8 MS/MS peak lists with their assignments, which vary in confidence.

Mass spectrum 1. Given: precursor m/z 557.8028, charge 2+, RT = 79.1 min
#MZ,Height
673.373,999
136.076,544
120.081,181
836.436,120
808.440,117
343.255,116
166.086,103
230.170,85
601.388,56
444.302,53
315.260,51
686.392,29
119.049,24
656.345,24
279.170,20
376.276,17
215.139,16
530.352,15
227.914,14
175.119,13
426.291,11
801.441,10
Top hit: [TMT6plex]-ITNDYIF
How sure: likely
Neutral mass: 1113.591 Da
Identified fragments:
120.081,immonium F
136.076,immonium Y
166.086,y1
230.170,whole tag
279.170,y2
315.260,a1
343.255,b1
426.291,b2-H2O
444.302,b2
530.352,a3
656.345,b4-NH3
673.373,b4
808.440,a5
836.436,b5

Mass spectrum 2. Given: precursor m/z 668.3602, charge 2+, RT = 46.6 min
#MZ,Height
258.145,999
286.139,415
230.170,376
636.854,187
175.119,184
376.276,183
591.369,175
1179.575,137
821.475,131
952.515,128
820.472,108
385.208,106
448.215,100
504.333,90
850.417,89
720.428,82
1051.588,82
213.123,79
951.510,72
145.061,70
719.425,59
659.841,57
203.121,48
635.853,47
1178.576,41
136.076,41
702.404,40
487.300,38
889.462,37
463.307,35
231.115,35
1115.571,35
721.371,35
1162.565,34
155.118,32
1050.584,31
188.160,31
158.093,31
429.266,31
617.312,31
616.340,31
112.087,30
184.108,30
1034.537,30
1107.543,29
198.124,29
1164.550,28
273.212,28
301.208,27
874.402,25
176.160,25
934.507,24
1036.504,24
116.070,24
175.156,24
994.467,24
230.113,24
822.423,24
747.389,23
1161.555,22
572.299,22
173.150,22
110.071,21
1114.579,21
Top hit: unassigned
Neutral mass: 1334.706 Da

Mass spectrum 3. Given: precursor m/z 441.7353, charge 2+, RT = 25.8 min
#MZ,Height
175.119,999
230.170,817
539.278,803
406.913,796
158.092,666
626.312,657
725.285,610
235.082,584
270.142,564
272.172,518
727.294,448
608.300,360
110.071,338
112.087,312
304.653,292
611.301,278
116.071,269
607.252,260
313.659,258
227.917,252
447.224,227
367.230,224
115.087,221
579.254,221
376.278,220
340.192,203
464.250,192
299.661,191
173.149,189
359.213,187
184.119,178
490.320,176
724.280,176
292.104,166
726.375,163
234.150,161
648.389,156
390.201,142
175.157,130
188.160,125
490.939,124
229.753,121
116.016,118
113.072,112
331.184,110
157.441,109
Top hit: unassigned
Neutral mass: 881.456 Da

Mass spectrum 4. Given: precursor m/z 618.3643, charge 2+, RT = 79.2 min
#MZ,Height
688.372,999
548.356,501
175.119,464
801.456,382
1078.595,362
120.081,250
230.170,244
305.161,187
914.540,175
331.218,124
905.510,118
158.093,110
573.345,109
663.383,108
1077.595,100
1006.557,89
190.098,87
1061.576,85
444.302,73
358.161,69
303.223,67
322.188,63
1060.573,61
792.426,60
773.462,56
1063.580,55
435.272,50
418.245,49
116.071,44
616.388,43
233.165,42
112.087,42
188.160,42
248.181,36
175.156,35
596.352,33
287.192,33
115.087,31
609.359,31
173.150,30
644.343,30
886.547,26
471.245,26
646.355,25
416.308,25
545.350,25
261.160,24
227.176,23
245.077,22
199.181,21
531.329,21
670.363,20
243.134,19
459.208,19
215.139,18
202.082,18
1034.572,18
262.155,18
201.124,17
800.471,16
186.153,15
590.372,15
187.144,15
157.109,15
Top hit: [TMT6plex]-TLSARM[Oxidation]RR
How sure: possible
Neutral mass: 1234.714 Da
Identified fragments:
112.087,immonium R-NH3
157.109,y1-H2O
158.093,y1-NH3
175.119,y1
230.170,whole tag
303.223,a1
331.218,b1
416.308,a2
444.302,b2
531.329,b3
609.359,p-H2O^2
688.372,y5-NH3
792.426,y6
905.510,b6

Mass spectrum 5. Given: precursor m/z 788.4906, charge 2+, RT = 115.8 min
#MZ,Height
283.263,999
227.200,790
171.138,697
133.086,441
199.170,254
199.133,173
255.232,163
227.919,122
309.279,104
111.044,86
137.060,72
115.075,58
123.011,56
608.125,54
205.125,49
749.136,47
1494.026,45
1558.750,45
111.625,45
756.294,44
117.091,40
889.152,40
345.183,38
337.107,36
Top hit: no reliable match
Neutral mass: 1574.967 Da

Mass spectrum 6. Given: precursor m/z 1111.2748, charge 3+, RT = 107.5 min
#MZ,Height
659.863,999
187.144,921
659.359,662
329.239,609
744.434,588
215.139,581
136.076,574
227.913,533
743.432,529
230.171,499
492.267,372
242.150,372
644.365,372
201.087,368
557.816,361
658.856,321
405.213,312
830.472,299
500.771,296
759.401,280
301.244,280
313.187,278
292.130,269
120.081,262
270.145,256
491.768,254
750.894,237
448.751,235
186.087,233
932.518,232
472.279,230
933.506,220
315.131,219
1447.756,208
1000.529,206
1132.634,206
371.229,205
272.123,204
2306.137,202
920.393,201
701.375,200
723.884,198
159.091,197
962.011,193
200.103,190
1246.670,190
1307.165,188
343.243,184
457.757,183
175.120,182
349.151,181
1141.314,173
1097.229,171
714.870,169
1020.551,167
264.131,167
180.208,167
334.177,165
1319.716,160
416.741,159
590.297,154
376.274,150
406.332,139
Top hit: no reliable match
Neutral mass: 3330.803 Da

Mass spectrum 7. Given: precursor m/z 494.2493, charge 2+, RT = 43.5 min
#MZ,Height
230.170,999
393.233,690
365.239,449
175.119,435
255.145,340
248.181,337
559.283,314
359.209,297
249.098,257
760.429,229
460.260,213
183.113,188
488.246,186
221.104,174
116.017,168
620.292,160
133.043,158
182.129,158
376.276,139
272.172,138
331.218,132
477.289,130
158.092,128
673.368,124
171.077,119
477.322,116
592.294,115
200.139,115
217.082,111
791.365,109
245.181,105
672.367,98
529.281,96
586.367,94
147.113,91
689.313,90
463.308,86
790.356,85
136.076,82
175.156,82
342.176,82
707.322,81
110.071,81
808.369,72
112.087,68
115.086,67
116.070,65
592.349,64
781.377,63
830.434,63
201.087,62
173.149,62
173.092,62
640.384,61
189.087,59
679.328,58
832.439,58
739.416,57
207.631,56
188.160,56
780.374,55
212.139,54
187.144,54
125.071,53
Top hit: no peptide assigned
Neutral mass: 986.484 Da

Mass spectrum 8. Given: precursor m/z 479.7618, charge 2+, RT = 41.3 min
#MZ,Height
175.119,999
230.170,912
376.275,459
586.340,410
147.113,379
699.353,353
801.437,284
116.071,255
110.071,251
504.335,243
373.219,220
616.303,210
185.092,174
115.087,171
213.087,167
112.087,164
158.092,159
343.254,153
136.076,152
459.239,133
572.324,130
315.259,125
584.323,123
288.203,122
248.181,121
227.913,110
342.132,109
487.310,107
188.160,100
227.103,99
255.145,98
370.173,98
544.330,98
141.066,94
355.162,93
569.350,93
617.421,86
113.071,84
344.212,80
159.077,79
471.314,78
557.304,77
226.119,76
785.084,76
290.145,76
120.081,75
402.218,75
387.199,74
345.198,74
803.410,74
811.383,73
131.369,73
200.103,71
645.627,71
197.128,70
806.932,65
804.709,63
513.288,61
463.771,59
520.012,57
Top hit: [TMT6plex]-GDGIPDR
How sure: likely
Neutral mass: 957.509 Da
Identified fragments:
112.087,immonium R-NH3
158.092,y1-NH3
175.119,y1
230.170,whole tag
290.145,y2
370.173,y3-NH3
387.199,y3
402.218,b2
459.239,b3
544.330,a4
557.304,y5
572.324,b4

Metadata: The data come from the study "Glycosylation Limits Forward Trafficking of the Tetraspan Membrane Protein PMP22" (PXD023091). Sample from Homo sapiens. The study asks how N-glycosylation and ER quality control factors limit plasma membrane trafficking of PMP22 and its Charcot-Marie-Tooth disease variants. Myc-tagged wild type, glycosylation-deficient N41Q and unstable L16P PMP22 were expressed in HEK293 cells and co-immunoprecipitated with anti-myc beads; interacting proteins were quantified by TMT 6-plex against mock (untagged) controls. Proteins were digested with trypsin. Fragmentation mode: HCD.